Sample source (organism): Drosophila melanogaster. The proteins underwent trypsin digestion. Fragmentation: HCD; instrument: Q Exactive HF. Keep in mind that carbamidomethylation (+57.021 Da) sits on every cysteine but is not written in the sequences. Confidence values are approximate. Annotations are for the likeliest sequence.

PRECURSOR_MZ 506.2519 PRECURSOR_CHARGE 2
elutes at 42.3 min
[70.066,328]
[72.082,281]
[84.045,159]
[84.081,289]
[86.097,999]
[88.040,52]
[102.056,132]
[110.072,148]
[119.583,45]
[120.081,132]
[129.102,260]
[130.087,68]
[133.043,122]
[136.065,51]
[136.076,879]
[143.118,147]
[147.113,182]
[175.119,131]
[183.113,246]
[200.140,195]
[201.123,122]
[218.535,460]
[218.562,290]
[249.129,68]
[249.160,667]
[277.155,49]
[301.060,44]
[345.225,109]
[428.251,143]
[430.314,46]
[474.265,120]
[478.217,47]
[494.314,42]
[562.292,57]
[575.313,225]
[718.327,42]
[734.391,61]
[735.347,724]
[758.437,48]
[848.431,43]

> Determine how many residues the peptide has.
8 residues.

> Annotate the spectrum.
y1 +R: 175.119
y3 +LG: 345.225
y4 +E: 474.265
y5 +T: 575.313
y6 +C: 735.347
y7 +I: 848.431
b2 +YI: 277.155
a2: 249.160
immonium E-18: 84.045
immonium L/I: 86.097
immonium E: 102.056
immonium C(cam): 133.043
immonium Y: 136.076

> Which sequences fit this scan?
YICTELGR
Probability correct: 99%

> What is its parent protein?
hydroxymethylglutaryl-CoA lyase (Hmgcl, Q9VM58), residues 298 to 305 (other genes whose proteins hold it: 1).